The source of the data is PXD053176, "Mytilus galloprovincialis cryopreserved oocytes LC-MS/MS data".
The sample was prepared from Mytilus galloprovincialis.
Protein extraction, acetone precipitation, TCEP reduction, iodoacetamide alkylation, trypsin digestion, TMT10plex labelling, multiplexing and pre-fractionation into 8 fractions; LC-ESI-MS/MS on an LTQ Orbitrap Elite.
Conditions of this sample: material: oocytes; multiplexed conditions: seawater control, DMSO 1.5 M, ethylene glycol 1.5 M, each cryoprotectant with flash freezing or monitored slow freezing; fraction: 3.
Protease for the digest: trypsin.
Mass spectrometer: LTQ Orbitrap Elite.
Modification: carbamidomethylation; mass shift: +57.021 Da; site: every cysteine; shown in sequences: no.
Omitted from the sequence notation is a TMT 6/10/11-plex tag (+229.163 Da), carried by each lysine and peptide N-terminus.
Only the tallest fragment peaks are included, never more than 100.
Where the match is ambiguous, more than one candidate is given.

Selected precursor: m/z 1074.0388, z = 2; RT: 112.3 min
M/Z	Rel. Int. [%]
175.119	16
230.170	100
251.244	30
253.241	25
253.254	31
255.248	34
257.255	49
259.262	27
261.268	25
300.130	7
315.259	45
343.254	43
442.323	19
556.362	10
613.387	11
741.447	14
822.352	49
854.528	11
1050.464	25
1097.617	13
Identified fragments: 230.170 tag ion, 822.352 y7, 315.259 a1, 343.254 b1, 1050.464 y9, 442.323 b2, 175.119 y1, 741.447 b5, 1097.617 b8, 613.387 b4, 854.528 b6, 556.362 b3, 300.130 internal-NGQ
Possible peptides:
1) IVNGQLQDIDMNSNSNR (confidence 99%)
Modified residues: only the fixed ones
Elemental formula: C84[13C]4H148N27[15N]O32S
Calculated mass: 2146.0640 Da
Precursor mass error: -0.4 ppm
Matched intensity: 62%
Backbone bonds with an ion: 9 of 16
From protein: Hemicentin (MGAL_10B047027, A0A8B6FU41)
Position in protein: 573-589
Protein's organism: Mytilus galloprovincialis
Precursor neutral mass: 2146.063 Da